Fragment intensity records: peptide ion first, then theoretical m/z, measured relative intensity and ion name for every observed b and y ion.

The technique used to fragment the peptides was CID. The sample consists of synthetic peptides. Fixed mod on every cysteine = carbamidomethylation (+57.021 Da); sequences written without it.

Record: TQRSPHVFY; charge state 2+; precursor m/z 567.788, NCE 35
182.0812 3 y1
230.1135 1 b2
237.1270 1 b4(2+)
283.1421 1 y4(2+)
329.1496 20 y2
354.1828 35 b6(2+)
375.1845 1 y6(2+)
386.2146 6 b3
403.7170 59 b7(2+)
453.2350 2 y7(2+)
473.2467 3 b4
477.2512 100 b8(2+)
517.2643 1 y8(2+)
662.3297 3 y5
707.3583 23 b6
749.3617 2 y6
806.4268 34 b7
905.4628 2 y7
953.4952 1 b8
1033.5214 1 y8

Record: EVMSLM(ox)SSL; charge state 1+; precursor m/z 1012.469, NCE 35
306.1660 1 y3
360.1588 1 b3
447.1908 4 b4
453.2014 44 y4
560.2748 22 b5
566.2854 37 y5
653.3174 54 y6
707.3102 89 b6
784.3579 99 y7
794.3423 58 b7
881.3743 100 b8
883.4263 1 y8

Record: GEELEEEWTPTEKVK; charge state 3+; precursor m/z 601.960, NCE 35
187.0713 5 b2
246.1812 1 y2
252.1630 1 y4(2+)
316.1139 3 b3
351.2133 2 y6(2+)
374.2762 1 y3
401.7371 2 y7(2+)
429.1980 2 b4
494.7767 2 y8(2+)
503.3188 1 y4
558.2406 1 b5
559.2980 3 y9(2+)
604.3665 1 y5
623.8193 6 y10(2+)
687.2832 1 b6
688.3406 22 y11(2+)
701.4192 2 y6
744.8827 32 y12(2+)
802.4669 1 y7
809.4039 100 y13(2+)
816.3257 1 b7
988.5462 1 y8
1002.4051 1 b8
1103.4528 1 b9
1117.5887 1 y9
1246.6313 1 y10
1301.5532 1 b11

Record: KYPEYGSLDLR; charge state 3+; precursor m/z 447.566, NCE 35
175.1190 2 y1
195.1128 1 b3(2+)
202.1186 1 y3(2+)
258.6606 10 y4(2+)
259.6341 4 b4(2+)
288.2030 29 y2
292.1656 9 b2
302.1767 16 y5(2+)
330.6874 20 y6(2+)
341.1658 5 b5(2+)
369.6765 29 b6(2+)
389.2183 3 b3
403.2299 100 y3
413.1925 26 b7(2+)
469.7346 31 b8(2+)
476.7404 1 y8(2+)
516.3140 44 y4
518.2609 70 b4
525.2667 5 y9(2+)
527.2480 6 b9(2+)
583.7900 4 b10(2+)
603.3461 16 y5
606.7984 3 y10(2+)
660.3675 10 y6
681.3243 20 b5
738.3457 11 b6
823.4308 1 y7
825.3777 8 b7
1053.4888 1 b9